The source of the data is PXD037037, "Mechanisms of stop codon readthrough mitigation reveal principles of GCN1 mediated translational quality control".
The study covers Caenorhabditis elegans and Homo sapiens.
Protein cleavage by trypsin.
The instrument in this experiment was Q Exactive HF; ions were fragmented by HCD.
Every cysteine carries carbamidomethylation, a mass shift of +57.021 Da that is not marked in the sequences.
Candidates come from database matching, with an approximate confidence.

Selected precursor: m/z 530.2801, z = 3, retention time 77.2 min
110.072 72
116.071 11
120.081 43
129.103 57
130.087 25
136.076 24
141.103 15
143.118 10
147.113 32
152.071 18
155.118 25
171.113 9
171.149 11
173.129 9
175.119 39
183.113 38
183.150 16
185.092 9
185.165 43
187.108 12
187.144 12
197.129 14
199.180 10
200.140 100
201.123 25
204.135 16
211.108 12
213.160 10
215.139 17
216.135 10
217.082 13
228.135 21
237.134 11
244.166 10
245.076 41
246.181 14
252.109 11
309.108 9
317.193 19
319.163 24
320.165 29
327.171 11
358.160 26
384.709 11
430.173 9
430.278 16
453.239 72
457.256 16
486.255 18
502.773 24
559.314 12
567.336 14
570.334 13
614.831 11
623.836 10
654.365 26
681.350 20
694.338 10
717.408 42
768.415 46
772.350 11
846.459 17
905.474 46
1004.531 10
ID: NLDELVHNSHLAAR
Match confidence: 0.99
Alternative assignments: -
Calculated mass: 1587.8118 Da
Intensity explained: 51%
Bond coverage: 11 of 13
Protein: SAM50-like protein gop-3 (gop-3, P46576)
Location: 51-64
Species: Caenorhabditis elegans
Measured neutral mass: 1587.818 Da
Fragment matches: 110.072 immonium H; 175.119 y1; 185.165 internal LV-CO; 200.140 a2; 211.108 b2-NH3; 213.160 internal LV; 217.082 internal DE-CO; 228.135 b2; 237.134 internal VH; 245.076 internal DE; 252.109 internal HN; 317.193 y3; 358.160 internal LDE; 384.709 y7++; 430.278 y4; 453.239 y8++; 502.773 y9++; 559.314 y10++; 567.336 y5; 614.831 y11-H2O++; 623.836 y11++; 654.365 y6; 681.350 y12++; 768.415 y7; 905.474 y8; 1004.531 y9